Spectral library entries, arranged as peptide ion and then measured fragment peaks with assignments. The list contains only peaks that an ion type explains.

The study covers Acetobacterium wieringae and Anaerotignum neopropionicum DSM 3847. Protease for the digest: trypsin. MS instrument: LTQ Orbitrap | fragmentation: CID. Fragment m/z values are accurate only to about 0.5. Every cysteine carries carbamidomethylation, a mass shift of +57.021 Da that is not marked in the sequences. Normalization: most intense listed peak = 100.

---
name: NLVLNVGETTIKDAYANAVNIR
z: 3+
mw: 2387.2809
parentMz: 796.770
data:
- [288.26, 3, "y2"]
- [327.26, 10, "b3"]
- [402.29, 10, "y3"]
- [501.37, 14, "y4"]
- [686.46, 14, "y6"]
- [725.18, 5, "y13^2"]
- [735.01, 10, "b14^2"]
- [757.51, 14, "y7"]
- [758.51, 3, "y7+i"]
- [816.59, 8, "b15^2"]
- [852.04, 15, "b16^2"]
- [868.67, 24, "y16^2"]
- [918.10, 5, "y17^2"]
- [920.55, 11, "y8"]
- [944.48, 25, "b18^2"]
- [975.01, 19, "y18^2"]
- [994.16, 25, "b19^2"]
- [1031.72, 100, "y19^2"]
- [1051.08, 17, "b20^2"]
- [1081.23, 83, "y20^2"]
- [1107.70, 18, "b21^2"]
Probability correct: 99%

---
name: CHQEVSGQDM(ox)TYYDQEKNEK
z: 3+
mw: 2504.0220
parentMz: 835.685
data:
- [298.08, 27, "b2"]
- [390.35, 10, "y3"]
- [518.30, 11, "y4"]
- [555.32, 10, "b4"]
- [636.38, 14, "b11-H2O^2 or b5-H2O"]
- [647.42, 9, "y5"]
- [654.34, 22, "b5"]
- [733.21, 33, "y11^2"]
- [775.31, 17, "y6"]
- [782.47, 17, "y19^3"]
- [790.44, 12, "y12^2"]
- [808.53, 100, "b13^2"]
- [882.78, 16, "y14^2"]
- [890.48, 10, "y7"]
- [926.60, 89, "y15^2"]
- [966.99, 8, "y16-H2O^2"]
- [975.86, 39, "y16^2"]
- [1031.59, 15, "y17-H2O^2"]
- [1040.38, 25, "y17^2"]
- [1041.29, 50, "b9"]
- [1053.37, 19, "y8"]
- [1054.36, 8, "y8+i"]
- [1104.73, 53, "y18^2"]
- [1180.24, 12, "b19^2"]
- [1216.48, 14, "y9"]
- [1317.66, 7, "y10"]
Probability correct: 99%